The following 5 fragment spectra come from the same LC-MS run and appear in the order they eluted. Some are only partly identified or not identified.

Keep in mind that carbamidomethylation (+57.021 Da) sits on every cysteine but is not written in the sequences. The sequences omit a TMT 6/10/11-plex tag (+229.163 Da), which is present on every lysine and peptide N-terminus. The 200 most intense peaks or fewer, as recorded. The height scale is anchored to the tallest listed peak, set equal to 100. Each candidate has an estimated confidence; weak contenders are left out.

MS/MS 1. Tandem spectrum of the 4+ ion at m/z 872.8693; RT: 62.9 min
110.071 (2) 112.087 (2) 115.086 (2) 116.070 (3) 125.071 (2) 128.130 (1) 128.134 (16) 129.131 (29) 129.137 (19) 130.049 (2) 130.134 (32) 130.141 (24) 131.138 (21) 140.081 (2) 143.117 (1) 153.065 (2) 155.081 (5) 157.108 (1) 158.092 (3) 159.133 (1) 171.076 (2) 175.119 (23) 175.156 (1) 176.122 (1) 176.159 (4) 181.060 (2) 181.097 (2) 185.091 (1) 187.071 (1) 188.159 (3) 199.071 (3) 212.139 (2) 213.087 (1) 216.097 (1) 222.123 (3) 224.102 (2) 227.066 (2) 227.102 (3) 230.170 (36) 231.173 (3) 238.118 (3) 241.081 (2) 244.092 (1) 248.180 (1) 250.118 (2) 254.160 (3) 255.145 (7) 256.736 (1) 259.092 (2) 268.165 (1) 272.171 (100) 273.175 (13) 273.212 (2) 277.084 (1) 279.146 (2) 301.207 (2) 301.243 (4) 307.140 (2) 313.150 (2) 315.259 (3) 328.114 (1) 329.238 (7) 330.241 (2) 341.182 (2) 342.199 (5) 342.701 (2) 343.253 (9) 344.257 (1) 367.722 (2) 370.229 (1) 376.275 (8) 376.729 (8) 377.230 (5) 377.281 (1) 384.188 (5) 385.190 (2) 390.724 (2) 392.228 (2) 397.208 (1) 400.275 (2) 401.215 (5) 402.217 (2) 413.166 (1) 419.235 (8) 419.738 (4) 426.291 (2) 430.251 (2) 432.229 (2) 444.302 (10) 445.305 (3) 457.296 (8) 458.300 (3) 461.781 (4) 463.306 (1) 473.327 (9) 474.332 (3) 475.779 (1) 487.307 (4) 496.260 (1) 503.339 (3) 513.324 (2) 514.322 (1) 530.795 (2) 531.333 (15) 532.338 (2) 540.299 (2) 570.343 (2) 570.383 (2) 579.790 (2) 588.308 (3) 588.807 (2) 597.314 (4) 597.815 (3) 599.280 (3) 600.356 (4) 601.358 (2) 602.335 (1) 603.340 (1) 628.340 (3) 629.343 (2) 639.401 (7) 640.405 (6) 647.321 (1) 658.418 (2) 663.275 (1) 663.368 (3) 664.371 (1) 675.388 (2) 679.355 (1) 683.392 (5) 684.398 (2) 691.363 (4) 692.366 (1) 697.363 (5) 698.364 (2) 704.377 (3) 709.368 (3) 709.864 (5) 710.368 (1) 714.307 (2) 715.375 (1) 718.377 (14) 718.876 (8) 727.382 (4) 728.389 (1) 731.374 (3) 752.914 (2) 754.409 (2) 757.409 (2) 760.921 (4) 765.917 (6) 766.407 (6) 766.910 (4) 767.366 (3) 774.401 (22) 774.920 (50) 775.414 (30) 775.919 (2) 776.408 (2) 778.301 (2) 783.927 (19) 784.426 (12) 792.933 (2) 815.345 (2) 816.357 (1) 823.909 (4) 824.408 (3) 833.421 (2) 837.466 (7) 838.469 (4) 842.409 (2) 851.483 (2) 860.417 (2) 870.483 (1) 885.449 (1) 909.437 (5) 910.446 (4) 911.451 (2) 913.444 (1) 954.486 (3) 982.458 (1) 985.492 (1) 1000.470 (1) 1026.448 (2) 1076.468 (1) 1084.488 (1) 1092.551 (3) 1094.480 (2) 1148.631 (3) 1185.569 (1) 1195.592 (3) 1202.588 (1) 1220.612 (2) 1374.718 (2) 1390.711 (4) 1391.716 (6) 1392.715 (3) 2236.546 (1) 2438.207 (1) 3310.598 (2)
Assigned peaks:
immonium R-NH3	112.087
reporter	128.130
reporter	128.134
reporter	129.131
reporter	129.137
reporter	130.134
reporter	130.141
reporter	131.138
y1-H2O	157.108
y1-NH3	158.092
y1	175.119
y1 isotope	176.122
whole tag	230.170
whole tag isotope	231.173
y2-H2O	254.160
y2-NH3	255.145
int(PGL)	268.165
y2	272.171
y2 isotope	273.175
a1	315.259
b1	343.253
b1 isotope	344.257
int(PGLE)	397.208
b2-H2O	426.291
b2	444.302
b2 isotope	445.305
a3	503.339
b3-H2O	513.324
b3	531.333
b3 isotope	532.338
y5-CH4SO	599.280
int(DEK)	602.335
int(DEK) isotope	603.340
y5	663.275
a4	663.368
a4 isotope	664.371
b4	691.363
b4 isotope	692.366
y6-CH4SO	714.307
int(EDEK)	731.374
b5-H3PO4	774.401
y6	778.301
y7-CH4SO	815.345
b7	1026.448
Peptide candidates: {"LTSCT(+79.97)PGLEDEKEAS(+79.97)ENETDM(+15.99)EDPR with an M+1 precursor": "low, 50%", "LTSCT(+79.97)PGLEDEKEASENET(+79.97)DM(+15.99)EDPR with an M+1 precursor": "very low, 35%"}
Same sequence; the site is what is uncertain.
Taxon: Homo sapiens
Neutral mass: 3487.448 Da (M+1 peak)

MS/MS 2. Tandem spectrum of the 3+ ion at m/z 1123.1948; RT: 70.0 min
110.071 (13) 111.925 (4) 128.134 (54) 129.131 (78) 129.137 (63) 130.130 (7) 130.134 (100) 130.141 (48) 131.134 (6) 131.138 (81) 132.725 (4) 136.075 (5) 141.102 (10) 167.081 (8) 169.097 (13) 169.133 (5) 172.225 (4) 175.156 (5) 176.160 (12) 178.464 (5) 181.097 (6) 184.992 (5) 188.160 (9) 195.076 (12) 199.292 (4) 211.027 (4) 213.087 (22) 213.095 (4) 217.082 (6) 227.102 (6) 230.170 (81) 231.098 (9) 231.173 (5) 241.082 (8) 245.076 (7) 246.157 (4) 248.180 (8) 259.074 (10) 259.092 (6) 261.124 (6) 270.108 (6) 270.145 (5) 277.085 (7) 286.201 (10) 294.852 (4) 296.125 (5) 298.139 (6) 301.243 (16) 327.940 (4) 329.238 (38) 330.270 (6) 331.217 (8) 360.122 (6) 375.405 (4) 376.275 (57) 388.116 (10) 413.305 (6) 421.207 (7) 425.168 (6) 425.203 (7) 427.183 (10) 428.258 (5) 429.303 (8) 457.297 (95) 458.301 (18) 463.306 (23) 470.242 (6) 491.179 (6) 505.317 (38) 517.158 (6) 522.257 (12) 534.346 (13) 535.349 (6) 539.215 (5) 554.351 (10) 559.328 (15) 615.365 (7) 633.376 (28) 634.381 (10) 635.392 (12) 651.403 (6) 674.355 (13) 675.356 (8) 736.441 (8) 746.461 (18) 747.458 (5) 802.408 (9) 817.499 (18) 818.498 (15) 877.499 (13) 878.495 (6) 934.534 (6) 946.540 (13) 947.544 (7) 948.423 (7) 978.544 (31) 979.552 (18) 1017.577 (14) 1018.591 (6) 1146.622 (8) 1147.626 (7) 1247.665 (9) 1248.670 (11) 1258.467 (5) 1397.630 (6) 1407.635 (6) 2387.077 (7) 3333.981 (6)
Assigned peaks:
reporter	128.134
reporter	129.131
reporter	129.137
reporter	130.130
reporter	130.134
reporter	130.141
reporter	131.134
reporter	131.138
int(PA-CO)	141.102
int(PA)	169.097
int(ET-H2O)	213.087
int(PE)	227.102
whole tag	230.170
int(ET)	231.098
whole tag isotope	231.173
int(EE-H2O)	241.082
int(EM(+15.99)-H2O)	259.074
int(EE)	259.092
int(TPA)	270.145
int(EM(+15.99))	277.085
int(PAE)	298.139
a1	301.243
b1	329.238
y1	376.275
int(PPPE)	421.207
int(PPET)	425.203
int(PAEE)	427.183
a2	429.303
b2	457.297
b2 isotope	458.301
y2	505.317
int(PPPET)	522.257
b3	554.351
y3-H2O	615.365
y3	633.376
y3 isotope	634.381
b4	651.403
y4	746.461
y4 isotope	747.458
y5	817.499
y5 isotope	818.498
b6	877.499
b6 isotope	878.495
y6	946.540
y6 isotope	947.544
b7	978.544
b7 isotope	979.552
y7	1017.577
y9	1247.665
y9 isotope	1248.670
Peptide candidates: {"VQPPPETPAEEEM(+15.99)ET(+79.97)ETEAEALQEK with an M+1 precursor": "moderate, 80%", "VQPPPET(+79.97)PAEEEM(+15.99)ETETEAEALQEK with an M+1 precursor": "very low, 15%"}
Same sequence; the site is what is uncertain.
Taxon: Homo sapiens
Neutral mass: 3366.563 Da (M+1 peak)

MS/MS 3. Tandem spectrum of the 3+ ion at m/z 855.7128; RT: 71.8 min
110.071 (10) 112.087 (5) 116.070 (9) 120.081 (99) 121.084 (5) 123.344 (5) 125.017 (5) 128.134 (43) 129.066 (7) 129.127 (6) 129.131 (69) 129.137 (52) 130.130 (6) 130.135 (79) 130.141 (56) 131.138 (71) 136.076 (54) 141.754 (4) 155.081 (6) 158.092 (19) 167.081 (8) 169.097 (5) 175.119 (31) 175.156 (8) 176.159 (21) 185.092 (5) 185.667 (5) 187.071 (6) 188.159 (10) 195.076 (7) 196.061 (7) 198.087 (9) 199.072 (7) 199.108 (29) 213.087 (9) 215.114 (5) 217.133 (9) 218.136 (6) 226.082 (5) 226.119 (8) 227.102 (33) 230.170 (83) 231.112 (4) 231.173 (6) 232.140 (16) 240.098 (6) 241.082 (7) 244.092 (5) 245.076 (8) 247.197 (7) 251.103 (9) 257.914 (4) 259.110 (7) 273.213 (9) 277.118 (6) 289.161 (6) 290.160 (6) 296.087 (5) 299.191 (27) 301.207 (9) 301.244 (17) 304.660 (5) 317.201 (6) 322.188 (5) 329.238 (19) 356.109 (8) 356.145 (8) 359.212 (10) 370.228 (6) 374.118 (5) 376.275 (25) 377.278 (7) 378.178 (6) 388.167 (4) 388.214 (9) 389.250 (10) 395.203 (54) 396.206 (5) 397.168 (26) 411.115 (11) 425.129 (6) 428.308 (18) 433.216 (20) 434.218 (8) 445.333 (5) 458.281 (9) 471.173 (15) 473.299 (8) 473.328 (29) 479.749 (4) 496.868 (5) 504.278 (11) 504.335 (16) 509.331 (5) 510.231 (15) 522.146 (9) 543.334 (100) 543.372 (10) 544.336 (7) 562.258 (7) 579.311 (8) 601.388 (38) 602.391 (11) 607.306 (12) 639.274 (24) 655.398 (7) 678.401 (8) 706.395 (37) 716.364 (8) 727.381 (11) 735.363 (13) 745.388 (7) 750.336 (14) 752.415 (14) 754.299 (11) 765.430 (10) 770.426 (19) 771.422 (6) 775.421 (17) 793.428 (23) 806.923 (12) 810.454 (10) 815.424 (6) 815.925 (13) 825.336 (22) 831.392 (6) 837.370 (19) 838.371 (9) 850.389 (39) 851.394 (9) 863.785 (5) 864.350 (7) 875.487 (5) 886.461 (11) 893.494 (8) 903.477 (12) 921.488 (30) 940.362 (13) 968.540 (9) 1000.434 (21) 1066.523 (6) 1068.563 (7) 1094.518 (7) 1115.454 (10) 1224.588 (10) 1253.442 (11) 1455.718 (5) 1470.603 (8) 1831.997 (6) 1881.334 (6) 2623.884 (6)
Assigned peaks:
immonium R-NH3	112.087
immonium F	120.081
immonium F isotope	121.084
reporter	128.134
reporter	129.127
reporter	129.131
reporter	129.137
reporter	130.130
reporter	130.135
reporter	130.141
reporter	131.138
immonium Y	136.076
y1-NH3	158.092
y1	175.119
y2-NH3	215.114
whole tag	230.170
whole tag isotope	231.173
y2	232.140
y3	289.161
int(EED-H2O)	356.109
int(PEE)	356.145
int(EED)	374.118
b1	397.168
y5	433.216
y5 isotope	434.218
int(PEED)	471.173
b3-H3PO4	509.331
y6	562.258
a3	579.311
b3	607.306
b4	735.363
y8	750.336
b5-H3PO4	752.415
y9	837.370
y9 isotope	838.371
b5	850.389
b5 isotope	851.394
y10	1000.434
a7	1066.523
b7	1094.518
y11	1115.454
y14	1470.603
Peptide candidates: {"S(+79.97)PLQDPFPEEDYSSTEGSGGR with an M+1 precursor": "very high, 99%"}
Explained intensity: 44%
Taxon: Homo sapiens
Neutral mass: 2564.117 Da (M+1 peak)

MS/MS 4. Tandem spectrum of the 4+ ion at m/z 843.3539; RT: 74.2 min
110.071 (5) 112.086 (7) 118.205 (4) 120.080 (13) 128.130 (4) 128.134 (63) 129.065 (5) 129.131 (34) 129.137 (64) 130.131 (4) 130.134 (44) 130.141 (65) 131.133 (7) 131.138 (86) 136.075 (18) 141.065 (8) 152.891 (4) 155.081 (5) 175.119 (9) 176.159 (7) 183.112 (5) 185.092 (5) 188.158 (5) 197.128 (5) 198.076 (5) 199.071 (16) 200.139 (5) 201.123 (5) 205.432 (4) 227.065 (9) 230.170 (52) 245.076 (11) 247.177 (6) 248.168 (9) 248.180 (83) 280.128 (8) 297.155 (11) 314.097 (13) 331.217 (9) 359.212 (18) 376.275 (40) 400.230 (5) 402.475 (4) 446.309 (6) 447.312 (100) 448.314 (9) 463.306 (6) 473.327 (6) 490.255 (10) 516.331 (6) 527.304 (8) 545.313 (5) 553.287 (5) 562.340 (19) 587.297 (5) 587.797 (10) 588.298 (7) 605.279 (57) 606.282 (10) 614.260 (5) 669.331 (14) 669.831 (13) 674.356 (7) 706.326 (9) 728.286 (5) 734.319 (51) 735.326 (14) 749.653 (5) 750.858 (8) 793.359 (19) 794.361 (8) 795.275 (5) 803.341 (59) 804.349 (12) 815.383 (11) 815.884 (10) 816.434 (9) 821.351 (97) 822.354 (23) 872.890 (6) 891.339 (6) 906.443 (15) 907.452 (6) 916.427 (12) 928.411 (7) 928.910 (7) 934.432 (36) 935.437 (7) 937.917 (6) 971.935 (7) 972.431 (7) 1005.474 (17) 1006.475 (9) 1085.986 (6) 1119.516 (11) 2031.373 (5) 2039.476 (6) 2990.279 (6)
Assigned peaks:
immonium R-NH3	112.086
reporter	128.130
reporter	128.134
reporter	129.131
reporter	129.137
reporter	130.131
reporter	130.134
reporter	130.141
reporter	131.133
reporter	131.138
immonium Y	136.075
int(SL-H2O)	183.112
int(SL)	201.123
int(DE-H2O)	227.065
whole tag	230.170
int(DE)	245.076
a1	331.217
b1	359.212
y1	376.275
y2	447.312
y2 isotope	448.314
b2	490.255
y3-NH3	545.313
y7++	553.287
y3	562.340
y8-H3PO4++	587.797
y8-H3PO4++ isotope	588.298
b3	605.279
b3 isotope	606.282
a4	706.326
b4	734.319
b4 isotope	735.326
a5	793.359
a5 isotope	794.361
b5-H2O	803.341
b5-H2O isotope	804.349
b5	821.351
b5 isotope	822.354
a6	906.443
a6 isotope	907.452
b6-H2O	916.427
b6	934.432
b6 isotope	935.437
b7	1005.474
b7 isotope	1006.475
b8	1119.516
Peptide candidates: {"EMDESLANLSEDEYY(+79.97)S(+79.97)EEERN(+0.98)AK": "high, 90%"}
Explained intensity: 73%
Taxon: Homo sapiens
Neutral mass: 3369.386 Da

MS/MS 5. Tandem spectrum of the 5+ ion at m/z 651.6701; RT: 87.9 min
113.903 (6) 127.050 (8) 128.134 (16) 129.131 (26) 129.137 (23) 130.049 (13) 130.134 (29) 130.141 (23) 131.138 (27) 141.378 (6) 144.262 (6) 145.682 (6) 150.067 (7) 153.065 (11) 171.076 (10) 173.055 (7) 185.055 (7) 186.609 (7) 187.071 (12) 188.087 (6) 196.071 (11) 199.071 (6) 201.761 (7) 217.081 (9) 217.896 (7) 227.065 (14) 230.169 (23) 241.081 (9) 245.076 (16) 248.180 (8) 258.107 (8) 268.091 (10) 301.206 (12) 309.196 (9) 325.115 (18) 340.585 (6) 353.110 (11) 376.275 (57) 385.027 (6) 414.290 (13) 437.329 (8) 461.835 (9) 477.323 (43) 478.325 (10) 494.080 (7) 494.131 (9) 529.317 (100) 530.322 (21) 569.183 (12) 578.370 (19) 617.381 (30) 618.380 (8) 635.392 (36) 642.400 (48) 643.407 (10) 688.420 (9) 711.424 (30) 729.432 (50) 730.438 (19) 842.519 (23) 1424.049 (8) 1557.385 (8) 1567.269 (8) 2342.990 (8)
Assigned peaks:
reporter	128.134
reporter	129.131
reporter	129.137
reporter	130.134
reporter	130.141
reporter	131.138
int(GD)	173.055
int(GE)	187.071
int(ED-CO)	217.081
int(ED-H2O)	227.065
whole tag	230.169
int(ED)	245.076
b1	301.206
y4-H2O++	309.196
y1	376.275
b2	414.290
y2	477.323
y2 isotope	478.325
b3	529.317
b3 isotope	530.322
y3	578.370
y4-H2O	617.381
y4-H2O isotope	618.380
y4	635.392
b4	642.400
b4 isotope	643.407
y5-H2O	688.420
b5-H2O	711.424
b5	729.432
b5 isotope	730.438
b6	842.519
Peptide candidates: {"ALDISLS(+79.97)S(+79.97)GEEDEGDEEDS(+79.97)TAGTTK": "very low, 35%", "ALDISLS(+79.97)S(+79.97)GEEDEGDEEDST(+79.97)AGTTK": "very low, 15%", "ALDISLS(+79.97)SGEEDEGDEEDS(+79.97)T(+79.97)AGTTK": "very low, 15%", "ALDISLSS(+79.97)GEEDEGDEEDS(+79.97)T(+79.97)AGTTK": "very low, 15%"}
Same sequence; the site is what is uncertain.
Taxon: Homo sapiens
Neutral mass: 3253.314 Da

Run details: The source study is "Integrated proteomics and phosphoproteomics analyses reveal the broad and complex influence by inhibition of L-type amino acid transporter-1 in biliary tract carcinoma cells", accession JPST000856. Organism(s): Homo sapiens. Sample conditions: strain: KKU-100; material: biliary tract cancer cells; extract: IMAC phosphopeptide enrichment. Protein cleavage by trypsin. Mass spectrometer: Q Exactive.